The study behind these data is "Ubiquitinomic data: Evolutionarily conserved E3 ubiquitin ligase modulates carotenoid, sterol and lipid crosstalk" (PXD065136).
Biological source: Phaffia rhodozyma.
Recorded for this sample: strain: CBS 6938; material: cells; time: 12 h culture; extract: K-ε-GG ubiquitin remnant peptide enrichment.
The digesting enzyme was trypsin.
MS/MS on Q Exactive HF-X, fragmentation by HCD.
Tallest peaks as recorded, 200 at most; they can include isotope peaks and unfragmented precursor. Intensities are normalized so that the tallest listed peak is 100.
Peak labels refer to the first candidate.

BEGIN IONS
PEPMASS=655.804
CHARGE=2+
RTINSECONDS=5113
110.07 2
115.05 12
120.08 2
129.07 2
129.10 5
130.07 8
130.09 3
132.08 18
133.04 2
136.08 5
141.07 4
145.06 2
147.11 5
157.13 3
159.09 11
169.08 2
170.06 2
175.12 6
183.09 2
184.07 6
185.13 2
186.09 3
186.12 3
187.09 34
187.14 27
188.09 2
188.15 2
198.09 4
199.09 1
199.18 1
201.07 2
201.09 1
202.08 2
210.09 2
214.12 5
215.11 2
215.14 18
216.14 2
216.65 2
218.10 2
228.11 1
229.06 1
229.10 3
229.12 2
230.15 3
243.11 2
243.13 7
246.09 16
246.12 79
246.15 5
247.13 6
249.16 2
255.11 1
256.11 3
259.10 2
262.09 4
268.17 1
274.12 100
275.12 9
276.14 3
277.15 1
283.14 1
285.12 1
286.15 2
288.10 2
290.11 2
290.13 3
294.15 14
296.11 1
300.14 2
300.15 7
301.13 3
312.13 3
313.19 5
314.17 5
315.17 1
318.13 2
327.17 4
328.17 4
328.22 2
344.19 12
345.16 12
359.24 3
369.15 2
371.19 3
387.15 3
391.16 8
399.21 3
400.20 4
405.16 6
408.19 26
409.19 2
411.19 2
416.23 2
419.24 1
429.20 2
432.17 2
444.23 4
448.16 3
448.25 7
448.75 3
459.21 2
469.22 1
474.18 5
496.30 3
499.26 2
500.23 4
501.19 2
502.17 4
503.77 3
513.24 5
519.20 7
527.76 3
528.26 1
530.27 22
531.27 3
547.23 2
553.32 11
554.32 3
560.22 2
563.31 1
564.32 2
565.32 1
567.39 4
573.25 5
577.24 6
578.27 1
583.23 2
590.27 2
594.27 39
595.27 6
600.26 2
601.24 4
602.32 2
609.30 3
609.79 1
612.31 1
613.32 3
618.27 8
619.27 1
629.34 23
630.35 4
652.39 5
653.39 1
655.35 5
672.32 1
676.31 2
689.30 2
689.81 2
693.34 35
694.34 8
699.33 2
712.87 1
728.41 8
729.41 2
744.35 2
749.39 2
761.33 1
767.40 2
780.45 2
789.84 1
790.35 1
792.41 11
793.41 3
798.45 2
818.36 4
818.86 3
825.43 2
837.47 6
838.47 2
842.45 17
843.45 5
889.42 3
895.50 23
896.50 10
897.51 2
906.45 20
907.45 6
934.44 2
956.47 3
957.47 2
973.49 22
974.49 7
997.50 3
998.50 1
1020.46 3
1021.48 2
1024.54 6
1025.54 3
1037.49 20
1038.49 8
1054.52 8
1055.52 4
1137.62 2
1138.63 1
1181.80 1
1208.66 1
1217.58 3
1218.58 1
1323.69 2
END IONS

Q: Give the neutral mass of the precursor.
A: The expression (m/z − 1.00728) × 2 evaluates to 1309.593 Da.

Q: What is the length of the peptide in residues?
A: Residue count: 10.

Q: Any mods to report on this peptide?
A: Yes. Reportable: oxidation on M9.

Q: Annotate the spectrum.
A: 129.10: y1-H2O | 130.09: y1-NH3 | 147.11: y1 | 159.09: Imm-W | 186.12: internal NV-CO | 214.12: internal NV | 218.10: internal MN-CO | 230.15: y2-CH4SO | 246.09: internal MN | 246.12: a2 | 247.13: a2 isotope | 256.11: b2-H2O | 262.09: internal NM(ox) | 274.12: b2 | 275.12: b2 isotope | 276.14: y2-H2O | 286.15: internal VW | 290.13: internal WM-CO | 294.15: y2 | 301.13: internal WN | 313.19: internal NVV | 318.13: internal WM | 344.19: y3-CH4SO | 345.16: internal MNV | 387.15: b3-H2O | 391.16: y3-NH3 | 400.20: internal VWN | 405.16: b3 | 408.19: y3 | 409.19: y3 isotope | 432.17: internal WMN | 444.23: internal MNVV | 448.16: internal WNM(ox) | 501.19: b4-H2O | 502.17: b4-NH3 | 519.20: b4 | 530.27: y4-CH4SO | 531.27: y4-CH4SO isotope | 547.23: internal VWNM(ox) | 577.24: y4-NH3 | 590.27: a5 | 594.27: y4 | 595.27: y4 isotope | 600.26: b5-H2O | 601.24: b5-NH3 | 618.27: b5 | 619.27: b5 isotope | 629.34: y5-CH4SO | 676.31: y5-NH3 | 693.34: y5 | 694.34: y5 isotope | 699.33: b6-H2O | 728.41: y6-CH4SO | 729.41: y6-CH4SO isotope | 792.41: y6 | 793.41: y6 isotope | 842.45: y7-CH4SO | 843.45: y7-CH4SO isotope | 889.42: y7-NH3 | 906.45: y7 | 907.45: y7 isotope | 973.49: y8-CH4SO | 974.49: y8-CH4SO isotope | 1020.46: y8-NH3 | 1037.49: y8 | 1038.49: y8 isotope

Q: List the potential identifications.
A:
- SWMNVVWNM(ox)K, probability 99%
Likely co-fragmented peptide: GGAGSGGGSC(cam)YGC(cam)GQVGHLAR/3 at m/z 655.62, with 115.05: b2 | 175.12: y1 | 186.09: b3 | 243.11: b4 | 246.15: y2 | 359.24: y3 | 496.30: y4 | 553.32: y5 | 652.39: y6 | 780.45: y7 | 837.47: y8 | 997.50: y9 | 1054.52: y10 | 1217.58: y11